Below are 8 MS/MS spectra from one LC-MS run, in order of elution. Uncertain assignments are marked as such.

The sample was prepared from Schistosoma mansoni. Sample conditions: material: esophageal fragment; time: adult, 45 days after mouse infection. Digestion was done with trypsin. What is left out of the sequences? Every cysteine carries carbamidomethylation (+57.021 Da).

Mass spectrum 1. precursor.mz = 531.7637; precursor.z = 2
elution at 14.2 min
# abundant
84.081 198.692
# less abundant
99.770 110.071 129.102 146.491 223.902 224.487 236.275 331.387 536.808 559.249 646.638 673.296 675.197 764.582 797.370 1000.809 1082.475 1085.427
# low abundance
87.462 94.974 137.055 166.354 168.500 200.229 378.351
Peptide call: KHFAESESK
Assignment confidence: toss-up
Could also be: n/a
Assignments: 84.081 is imm K-NH3, 110.071 is imm H, 129.102 is y1-H2O, 797.370 is y7

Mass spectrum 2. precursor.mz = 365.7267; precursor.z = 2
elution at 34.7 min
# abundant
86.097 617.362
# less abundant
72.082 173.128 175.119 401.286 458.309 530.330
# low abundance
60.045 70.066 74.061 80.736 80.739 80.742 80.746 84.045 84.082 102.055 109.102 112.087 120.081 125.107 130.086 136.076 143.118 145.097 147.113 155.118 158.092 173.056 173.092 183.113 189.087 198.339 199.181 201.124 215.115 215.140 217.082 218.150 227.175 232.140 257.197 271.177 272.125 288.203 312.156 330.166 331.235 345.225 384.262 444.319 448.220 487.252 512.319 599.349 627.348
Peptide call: none found

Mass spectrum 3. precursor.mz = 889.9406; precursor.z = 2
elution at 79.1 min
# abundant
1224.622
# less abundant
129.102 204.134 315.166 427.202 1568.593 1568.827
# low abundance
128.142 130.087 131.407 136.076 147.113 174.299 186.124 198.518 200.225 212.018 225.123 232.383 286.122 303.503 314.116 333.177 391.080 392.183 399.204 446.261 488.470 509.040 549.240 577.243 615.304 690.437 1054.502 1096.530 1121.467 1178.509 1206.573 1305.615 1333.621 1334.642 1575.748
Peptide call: no peptide assigned

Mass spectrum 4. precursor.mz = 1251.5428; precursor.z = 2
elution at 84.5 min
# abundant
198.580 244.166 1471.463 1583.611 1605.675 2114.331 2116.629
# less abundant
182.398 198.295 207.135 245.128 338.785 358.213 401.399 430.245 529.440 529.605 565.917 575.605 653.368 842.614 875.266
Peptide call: unidentified

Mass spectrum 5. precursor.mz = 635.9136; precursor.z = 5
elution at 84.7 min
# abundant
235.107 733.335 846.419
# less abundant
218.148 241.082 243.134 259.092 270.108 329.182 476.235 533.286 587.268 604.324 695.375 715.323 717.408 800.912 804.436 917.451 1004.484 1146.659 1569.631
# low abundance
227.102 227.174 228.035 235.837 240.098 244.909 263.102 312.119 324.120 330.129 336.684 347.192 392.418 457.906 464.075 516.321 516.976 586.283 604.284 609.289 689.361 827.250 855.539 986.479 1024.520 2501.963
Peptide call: no peptide assigned

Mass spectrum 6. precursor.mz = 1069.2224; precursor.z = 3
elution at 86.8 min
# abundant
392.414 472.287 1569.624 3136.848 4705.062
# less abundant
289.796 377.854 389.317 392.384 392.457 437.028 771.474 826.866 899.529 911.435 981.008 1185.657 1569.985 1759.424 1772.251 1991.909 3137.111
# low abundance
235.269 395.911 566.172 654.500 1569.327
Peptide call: TNISNYLQSALSDIAIGCVGQTGASIVPLSR
Assignment confidence: toss-up
Could also be: n/a
Assignments: 472.287 is y4, 771.474 is y7, 899.529 is y9, 1185.657 is y12

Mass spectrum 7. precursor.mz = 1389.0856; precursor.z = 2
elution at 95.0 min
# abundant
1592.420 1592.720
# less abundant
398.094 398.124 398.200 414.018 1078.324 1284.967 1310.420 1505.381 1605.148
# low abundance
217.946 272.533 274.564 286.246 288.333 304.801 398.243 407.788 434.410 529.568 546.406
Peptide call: no confident match

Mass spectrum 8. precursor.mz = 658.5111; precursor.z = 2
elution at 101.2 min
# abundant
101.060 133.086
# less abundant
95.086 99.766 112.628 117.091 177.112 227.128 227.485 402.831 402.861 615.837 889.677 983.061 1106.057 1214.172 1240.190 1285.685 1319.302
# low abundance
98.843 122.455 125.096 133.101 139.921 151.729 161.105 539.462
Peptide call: unassigned